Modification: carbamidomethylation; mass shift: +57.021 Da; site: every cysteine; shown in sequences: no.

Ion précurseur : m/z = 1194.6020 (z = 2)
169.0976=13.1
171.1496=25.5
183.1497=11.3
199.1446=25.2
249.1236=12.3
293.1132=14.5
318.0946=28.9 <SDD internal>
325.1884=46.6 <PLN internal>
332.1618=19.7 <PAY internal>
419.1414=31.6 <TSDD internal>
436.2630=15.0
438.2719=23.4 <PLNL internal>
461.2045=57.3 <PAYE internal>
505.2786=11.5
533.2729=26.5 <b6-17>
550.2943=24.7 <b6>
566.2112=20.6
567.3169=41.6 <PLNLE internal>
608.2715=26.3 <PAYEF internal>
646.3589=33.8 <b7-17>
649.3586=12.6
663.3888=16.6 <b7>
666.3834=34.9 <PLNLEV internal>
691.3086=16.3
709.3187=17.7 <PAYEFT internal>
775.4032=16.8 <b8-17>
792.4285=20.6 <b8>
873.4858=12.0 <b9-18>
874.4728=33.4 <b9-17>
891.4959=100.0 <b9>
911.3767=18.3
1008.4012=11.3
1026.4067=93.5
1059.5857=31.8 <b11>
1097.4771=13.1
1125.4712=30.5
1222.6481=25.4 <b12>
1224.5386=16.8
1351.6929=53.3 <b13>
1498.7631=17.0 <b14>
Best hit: GPAPLNLEVPAYEFTSDDVVVVG 0.90
Chemical formula: C109H166N24O36 | Monoisotopic mass: 2387.1897 Da | Matched intensity: 67% | Backbone bonds with an ion: 8 of 22 | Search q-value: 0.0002 | Organism: Mus musculus | Order not fixed by the main ion series: G1-N6, P10-A11, T15-G23

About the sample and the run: Species sampled: Mus musculus. Sample conditions: material: heart mitochondria; extract: digitonin, BN-PAGE gel slices. The digestion used trypsin. The mass spectrometer used for acquisition was Q Exactive. These are deconvoluted peaks, so an ion of higher charge, the precursor included, can appear at its 1+ m/z.